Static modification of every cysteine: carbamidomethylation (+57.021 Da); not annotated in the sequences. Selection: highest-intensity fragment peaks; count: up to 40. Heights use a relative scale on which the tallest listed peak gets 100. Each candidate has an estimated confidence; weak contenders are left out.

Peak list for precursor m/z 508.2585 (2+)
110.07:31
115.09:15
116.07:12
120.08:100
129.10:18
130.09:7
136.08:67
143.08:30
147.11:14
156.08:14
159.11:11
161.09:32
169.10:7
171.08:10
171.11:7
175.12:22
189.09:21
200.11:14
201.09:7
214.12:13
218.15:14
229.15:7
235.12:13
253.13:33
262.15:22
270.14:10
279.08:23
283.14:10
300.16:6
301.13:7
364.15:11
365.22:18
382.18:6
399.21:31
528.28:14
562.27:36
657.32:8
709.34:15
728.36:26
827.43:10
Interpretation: TSVAEYFAK, 0.99
Mods: none | Elemental formula: C47H70N10O15 | Theoretical neutral mass: 1014.5022 Da | Precursor error: +0.2 ppm | Intensity explained: 50% | Precursor neutral mass: 1014.502 Da
Peak assignments:
147.11	y1
218.15	y2
365.22	y3
528.28	y4
657.32	y5
728.36	y6
827.43	y7
189.09	b2
129.10	y1-H2O
130.09	y1-NH3
171.08	b2-H2O
270.14	b3-H2O
161.09	a2
171.11	int. VA
201.09	int. AE
300.16	int. VAE
120.08	Imm-F
136.08	Imm-Y

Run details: Species listed for the study: Spodoptera frugiperda and Trichoplusia ni. Recorded for this sample: strain: Sf21; material: cells; extract: tryptic peptides, high pH reversed-phase prefractionated; method: MaxQuant Andromeda peak list, HCD FTMS. The proteins had been digested by trypsin. Multiply charged fragments may be listed at their singly charged m/z, since the data were charge-deconvoluted.